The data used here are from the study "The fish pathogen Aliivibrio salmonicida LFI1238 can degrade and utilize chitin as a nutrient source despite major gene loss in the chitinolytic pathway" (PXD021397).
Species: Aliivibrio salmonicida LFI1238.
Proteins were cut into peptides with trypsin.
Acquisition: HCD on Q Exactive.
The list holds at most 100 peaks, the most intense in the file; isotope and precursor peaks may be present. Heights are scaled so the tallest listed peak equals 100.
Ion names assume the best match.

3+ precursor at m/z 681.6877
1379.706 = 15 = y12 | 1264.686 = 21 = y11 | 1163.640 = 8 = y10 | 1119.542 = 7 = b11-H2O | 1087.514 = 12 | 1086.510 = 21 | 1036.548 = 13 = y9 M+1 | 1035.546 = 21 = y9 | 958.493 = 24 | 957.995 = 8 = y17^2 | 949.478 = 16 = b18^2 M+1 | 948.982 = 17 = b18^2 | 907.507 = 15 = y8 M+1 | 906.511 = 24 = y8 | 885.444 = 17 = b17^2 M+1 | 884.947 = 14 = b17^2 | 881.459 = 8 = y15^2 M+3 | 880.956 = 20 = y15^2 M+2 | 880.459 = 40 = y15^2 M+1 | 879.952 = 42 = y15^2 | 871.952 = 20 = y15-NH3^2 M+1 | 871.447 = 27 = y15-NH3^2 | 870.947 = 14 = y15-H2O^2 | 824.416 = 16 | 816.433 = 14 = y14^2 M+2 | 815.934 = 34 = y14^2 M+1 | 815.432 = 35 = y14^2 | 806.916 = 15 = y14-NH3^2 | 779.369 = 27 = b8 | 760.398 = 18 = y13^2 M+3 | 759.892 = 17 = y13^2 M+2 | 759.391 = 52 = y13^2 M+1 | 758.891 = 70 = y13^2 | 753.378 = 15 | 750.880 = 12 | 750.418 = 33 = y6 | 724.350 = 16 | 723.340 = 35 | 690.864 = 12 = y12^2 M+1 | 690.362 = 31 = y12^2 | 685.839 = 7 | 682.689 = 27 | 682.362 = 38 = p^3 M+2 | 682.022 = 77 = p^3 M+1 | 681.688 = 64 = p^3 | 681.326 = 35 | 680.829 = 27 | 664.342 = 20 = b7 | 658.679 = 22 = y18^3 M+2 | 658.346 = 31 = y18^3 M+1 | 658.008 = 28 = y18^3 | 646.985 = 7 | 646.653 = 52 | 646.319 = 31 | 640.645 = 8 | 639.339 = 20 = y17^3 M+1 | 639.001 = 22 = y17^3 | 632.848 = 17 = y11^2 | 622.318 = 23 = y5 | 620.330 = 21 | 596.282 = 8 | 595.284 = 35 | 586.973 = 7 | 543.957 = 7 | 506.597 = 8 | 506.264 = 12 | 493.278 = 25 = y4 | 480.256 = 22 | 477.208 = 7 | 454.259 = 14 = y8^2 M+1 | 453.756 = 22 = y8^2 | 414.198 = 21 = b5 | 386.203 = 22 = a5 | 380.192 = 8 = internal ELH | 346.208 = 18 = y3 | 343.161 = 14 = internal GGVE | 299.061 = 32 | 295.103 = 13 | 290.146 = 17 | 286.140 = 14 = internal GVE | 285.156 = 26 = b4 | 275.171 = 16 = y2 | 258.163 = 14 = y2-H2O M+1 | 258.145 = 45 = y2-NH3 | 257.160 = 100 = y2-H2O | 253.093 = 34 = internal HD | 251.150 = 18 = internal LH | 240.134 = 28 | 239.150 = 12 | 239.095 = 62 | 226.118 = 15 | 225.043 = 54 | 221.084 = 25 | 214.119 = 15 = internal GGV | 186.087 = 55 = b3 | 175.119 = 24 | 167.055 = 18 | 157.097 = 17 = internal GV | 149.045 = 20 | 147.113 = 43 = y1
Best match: AGGVELHDTKEGVKEFAQK
Certainty: 99%
Alternatives: -
Modifications: none
Formula: C89H143N25O30
Theoretical neutral mass: 2042.0433 Da
Precursor error: -1.0 ppm
Intensity explained: 67%
Cleavages seen: 17 of 18
Species: Aliivibrio salmonicida